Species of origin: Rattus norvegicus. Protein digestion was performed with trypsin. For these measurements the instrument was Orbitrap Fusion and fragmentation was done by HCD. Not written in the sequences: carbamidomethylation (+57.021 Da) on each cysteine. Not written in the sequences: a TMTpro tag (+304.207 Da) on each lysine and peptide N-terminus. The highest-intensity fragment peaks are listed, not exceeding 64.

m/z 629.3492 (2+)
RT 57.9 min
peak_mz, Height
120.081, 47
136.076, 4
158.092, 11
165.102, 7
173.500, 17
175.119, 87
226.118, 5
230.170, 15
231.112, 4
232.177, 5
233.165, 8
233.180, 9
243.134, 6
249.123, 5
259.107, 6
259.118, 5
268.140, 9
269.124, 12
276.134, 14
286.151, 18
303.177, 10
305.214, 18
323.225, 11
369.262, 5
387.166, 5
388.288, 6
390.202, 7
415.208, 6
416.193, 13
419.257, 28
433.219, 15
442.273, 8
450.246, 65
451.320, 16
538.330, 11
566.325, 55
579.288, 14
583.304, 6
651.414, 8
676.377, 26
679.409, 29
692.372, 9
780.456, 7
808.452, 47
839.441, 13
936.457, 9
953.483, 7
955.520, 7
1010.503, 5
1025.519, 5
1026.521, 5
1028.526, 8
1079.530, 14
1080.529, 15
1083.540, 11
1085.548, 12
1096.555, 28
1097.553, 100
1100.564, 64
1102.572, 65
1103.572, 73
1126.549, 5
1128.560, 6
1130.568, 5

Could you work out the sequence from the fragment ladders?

Neutral mass 1256.684 Da (precursor m/z 629.3492, 2+).

Here is the y series, read from the C-terminus and starting from water plus a proton (19.018):
y1 175.119: +156.101 = R
y2 303.177: +128.058 = Q
y3 450.246: +147.069 = F
y4 579.288: +129.042 = E
y5 692.372: +113.084 = L/I
y6 839.441: +147.069 = F
Difference between MH+ and the last y ion: 418.25 = N with the terminal +304.21

Beginning at a proton (1.007), read the b ions from the N-terminus:
b1 419.257: +418.250 = N with the terminal +304.21
b2 566.325: +147.068 = F
b3 679.409: +113.084 = L/I
b4 808.452: +129.043 = E
b5 955.520: +147.068 = F
Remaining mass between the last b ion and MH+ - H2O: 284.16 = a mass that would fit Q + R

The match is the peptide NFLEFQR. Its calculated mass is 1256.684 Da. The mass differences alone cannot distinguish L from I.

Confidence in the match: 0.99
Matched peaks:
  120.081 imm. F
  158.092 y1-NH3
  175.119 y1
  243.134 int(LE)
  276.134 int(FQ)
  286.151 y2-NH3
  303.177 y2
  305.214 tag ion
  390.202 int(FLE)
  419.257 b1
  433.219 y3-NH3
  450.246 y3
  538.330 a2
  566.325 b2
  579.288 y4
  651.414 a3
  679.409 b3
  692.372 y5
  780.456 a4
  808.452 b4
  839.441 y6
  955.520 b5